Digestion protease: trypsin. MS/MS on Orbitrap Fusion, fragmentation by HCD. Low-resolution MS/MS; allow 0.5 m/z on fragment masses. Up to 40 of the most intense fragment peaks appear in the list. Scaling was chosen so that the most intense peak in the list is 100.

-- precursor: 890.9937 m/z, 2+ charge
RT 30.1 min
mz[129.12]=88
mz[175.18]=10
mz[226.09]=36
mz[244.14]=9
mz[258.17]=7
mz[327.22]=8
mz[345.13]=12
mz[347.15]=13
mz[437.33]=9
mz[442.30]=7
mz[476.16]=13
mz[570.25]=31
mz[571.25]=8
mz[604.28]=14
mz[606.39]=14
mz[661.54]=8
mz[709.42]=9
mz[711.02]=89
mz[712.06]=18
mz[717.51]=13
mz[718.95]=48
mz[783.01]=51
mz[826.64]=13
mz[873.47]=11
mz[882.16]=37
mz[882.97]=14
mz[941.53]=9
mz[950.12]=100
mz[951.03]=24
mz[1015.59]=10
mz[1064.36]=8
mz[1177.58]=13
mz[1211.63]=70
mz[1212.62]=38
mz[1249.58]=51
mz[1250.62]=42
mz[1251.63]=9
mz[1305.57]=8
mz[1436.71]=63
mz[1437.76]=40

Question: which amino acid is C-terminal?
Lysine, symbol K.

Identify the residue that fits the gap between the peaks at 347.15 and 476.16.
The peaks are 129.01 apart, matching glutamate (E) with residue mass 129.04.

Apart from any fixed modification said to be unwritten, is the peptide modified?
None.

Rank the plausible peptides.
{"TDKPQPVNALLKEAEK": "99%"}

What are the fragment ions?
  347.15 y3
  476.16 y4
  604.28 y5
  717.51 y6
  1015.59 y9
  1211.63 y11
  606.39 y11++
  1436.71 y13
  718.95 y13++
  783.01 y14++
  345.13 b3
  570.25 b5
  1064.36 b10
  1177.58 b11
  1305.57 b12
  129.12 y1-H2O
  258.17 y2-H2O
  661.54 y12-H2O++
  327.22 b3-H2O
  882.16 p-H2O++
  571.25 b5 iso1
  1212.62 y11 iso1
  1437.76 y13 iso1

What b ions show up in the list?
b3, b5, b10, b11 and b12.

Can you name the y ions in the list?
y3, y4, y5, y6, y9, y11, y13 and y14.

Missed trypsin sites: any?
Cleavage was missed after K12, for a total of 1.